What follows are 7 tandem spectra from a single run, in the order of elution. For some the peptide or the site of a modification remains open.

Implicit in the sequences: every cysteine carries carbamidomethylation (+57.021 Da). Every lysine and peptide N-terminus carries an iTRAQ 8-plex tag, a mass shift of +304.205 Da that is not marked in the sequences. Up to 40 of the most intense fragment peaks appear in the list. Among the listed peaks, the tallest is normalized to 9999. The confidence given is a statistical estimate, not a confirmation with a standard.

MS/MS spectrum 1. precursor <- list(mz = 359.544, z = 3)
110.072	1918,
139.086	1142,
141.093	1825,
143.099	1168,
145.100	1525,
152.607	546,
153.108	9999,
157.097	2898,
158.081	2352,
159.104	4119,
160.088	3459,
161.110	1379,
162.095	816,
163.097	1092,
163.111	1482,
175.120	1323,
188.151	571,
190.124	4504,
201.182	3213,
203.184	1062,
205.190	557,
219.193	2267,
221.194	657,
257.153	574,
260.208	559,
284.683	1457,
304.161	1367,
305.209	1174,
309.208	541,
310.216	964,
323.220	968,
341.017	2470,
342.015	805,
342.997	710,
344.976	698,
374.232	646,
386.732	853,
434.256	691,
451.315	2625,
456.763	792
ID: no reliable match

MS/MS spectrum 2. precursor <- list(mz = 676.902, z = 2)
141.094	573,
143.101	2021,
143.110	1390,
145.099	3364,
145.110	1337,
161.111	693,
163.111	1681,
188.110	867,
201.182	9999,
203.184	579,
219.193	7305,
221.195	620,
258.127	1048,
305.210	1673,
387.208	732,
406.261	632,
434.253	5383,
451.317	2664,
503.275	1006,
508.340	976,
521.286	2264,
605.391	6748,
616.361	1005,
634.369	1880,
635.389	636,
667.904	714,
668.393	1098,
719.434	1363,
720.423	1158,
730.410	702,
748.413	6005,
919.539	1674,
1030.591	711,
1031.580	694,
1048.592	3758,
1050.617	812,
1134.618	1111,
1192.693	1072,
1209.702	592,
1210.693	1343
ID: ESLNPGK
Confidence: probable, 95%
Other candidates: none close
Mods: only the fixed ones | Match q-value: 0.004
Annotation: 305.210: whole tag, 406.261: a1, 434.253: b1, 451.317: y1, 503.275: b2-H2O, 508.340: y2, 521.286: b2, 605.391: y3, 616.361: b3-H2O, 634.369: b3, 668.393: precursor-NH3++, 719.434: y4, 748.413: b4

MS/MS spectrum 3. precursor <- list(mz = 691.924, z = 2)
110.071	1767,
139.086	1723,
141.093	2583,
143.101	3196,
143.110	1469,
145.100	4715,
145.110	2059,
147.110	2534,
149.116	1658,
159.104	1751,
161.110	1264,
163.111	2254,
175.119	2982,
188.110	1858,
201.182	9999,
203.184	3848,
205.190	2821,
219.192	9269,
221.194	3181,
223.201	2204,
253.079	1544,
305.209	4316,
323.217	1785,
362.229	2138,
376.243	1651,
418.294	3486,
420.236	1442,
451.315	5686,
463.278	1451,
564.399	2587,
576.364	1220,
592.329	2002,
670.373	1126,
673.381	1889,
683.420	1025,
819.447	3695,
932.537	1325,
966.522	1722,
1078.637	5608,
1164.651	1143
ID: GTLQDLK
Confidence: likely, 70%
Other candidates: none close
Annotation: 305.209: whole tag, 362.229: b1, 451.315: y1, 463.278: b2, 564.399: y2, 576.364: b3, 819.447: b5, 932.537: b6

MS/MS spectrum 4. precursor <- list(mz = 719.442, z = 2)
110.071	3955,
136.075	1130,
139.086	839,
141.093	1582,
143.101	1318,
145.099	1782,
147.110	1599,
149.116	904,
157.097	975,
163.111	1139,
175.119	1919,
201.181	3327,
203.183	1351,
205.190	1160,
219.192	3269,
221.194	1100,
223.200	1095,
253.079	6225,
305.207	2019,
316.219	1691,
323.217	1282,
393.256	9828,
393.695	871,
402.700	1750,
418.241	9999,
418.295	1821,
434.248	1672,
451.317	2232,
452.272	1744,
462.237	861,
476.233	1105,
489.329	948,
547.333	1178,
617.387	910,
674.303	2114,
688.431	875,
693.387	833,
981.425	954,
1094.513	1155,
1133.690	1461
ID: LAQAVEAK
Confidence: likely, 70%
Other candidates: none close
Annotation: 418.295: b1, 451.317: y1, 489.329: b2, 617.387: b3, 688.431: b4

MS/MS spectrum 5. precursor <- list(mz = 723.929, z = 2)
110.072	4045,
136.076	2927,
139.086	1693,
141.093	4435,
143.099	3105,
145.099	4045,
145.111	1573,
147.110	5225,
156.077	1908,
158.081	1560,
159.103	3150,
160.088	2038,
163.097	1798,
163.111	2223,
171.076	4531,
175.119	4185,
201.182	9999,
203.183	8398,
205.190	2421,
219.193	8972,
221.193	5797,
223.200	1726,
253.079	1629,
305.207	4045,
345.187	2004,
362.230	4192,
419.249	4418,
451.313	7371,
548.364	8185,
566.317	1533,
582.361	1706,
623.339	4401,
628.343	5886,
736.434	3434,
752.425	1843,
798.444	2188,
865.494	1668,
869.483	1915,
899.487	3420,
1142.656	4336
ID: GIGYGIMK
Confidence: likely, 65%
Other candidates: none close
Annotation: 136.076: imm Y, 305.207: whole tag, 362.230: b1, 451.313: y1, 582.361: y2, 752.425: b5, 865.494: b6

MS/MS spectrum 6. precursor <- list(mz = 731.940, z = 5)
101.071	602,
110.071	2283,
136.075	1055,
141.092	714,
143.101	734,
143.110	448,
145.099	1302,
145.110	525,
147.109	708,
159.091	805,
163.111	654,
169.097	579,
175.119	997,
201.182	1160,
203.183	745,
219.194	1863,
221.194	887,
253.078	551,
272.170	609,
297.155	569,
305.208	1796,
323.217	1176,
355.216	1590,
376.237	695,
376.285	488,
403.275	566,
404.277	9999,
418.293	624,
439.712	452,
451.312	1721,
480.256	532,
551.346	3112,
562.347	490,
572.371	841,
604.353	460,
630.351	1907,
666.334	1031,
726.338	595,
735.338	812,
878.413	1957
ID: APVHITTGSAGCDENHDHFMPAQPDWSAFR
Confidence: possible, 60%
Other candidates: none close
Annotation: 101.071: imm Q, 110.071: imm H, 159.091: imm W, 175.119: y1, 297.155: internal PAQ, 355.216: b4++, 439.712: y7++, 480.256: y4, 572.371: b3, 666.334: y5, 735.338: b18+++, 878.413: y7

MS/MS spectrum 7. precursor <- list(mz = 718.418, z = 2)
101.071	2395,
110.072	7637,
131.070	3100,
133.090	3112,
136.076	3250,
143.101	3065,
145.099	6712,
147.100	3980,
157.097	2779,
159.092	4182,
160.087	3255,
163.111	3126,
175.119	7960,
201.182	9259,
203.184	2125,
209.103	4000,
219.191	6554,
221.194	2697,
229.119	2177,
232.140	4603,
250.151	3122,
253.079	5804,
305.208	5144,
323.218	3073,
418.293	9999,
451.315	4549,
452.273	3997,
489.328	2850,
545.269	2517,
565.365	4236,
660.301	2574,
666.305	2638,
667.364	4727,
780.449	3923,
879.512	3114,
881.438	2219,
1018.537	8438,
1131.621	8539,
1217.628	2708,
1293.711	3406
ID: IAQLMLTEGR
Confidence: possible, 60%
Other candidates: none close
Annotation: 101.071: imm Q, 175.119: y1, 232.140: y2, 418.293: b1, 489.328: b2, 1018.537: y9

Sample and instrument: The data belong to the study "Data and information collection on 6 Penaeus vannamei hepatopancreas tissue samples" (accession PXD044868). The specimen is from Penaeus vannamei. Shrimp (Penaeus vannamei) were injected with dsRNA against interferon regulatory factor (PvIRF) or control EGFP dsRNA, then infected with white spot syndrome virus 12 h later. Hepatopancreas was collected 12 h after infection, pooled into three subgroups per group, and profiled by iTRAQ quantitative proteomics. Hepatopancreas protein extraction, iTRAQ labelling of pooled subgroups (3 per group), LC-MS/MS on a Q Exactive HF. The sample: material: hepatopancreas; treatment: white spot syndrome virus infection; time: 12 h post infection. The enzyme used for digestion was trypsin. Instrument used: Q Exactive HF.